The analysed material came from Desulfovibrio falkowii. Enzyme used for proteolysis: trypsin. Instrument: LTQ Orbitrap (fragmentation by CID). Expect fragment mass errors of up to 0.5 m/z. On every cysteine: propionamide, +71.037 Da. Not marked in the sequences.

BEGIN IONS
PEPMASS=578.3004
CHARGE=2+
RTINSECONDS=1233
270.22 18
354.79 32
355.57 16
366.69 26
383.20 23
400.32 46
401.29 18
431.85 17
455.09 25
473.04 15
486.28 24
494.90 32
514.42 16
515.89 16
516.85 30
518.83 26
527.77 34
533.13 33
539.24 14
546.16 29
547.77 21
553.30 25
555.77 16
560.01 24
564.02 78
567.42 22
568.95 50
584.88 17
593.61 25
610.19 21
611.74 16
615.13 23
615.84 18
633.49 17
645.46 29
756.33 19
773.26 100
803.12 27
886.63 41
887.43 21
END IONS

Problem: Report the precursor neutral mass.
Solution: 1154.586 Da, obtained as 2 × (m/z − 1.00728).

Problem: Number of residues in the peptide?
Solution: 10 residues long.

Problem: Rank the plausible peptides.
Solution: TPALQACPQR
Posterior probability: 0.99

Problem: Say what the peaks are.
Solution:
773.26 y6
568.95 precursor-H2O²⁺
400.32 y3
886.63 y7
527.77 y9²⁺
645.46 y5
383.20 b4 or y3-NH3
756.33 b7 or y6-NH3
270.22 b3

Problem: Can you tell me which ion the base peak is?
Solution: The m/z 773.26 peak is y6, meaning the last 6 residues (QACPQR), charge 1+.

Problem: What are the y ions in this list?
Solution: y3, y5, y6, y7 and y9.

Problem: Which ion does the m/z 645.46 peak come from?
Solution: The identity of the m/z 645.46 peak is y5: the last 5 residues (ACPQR), charge 1+.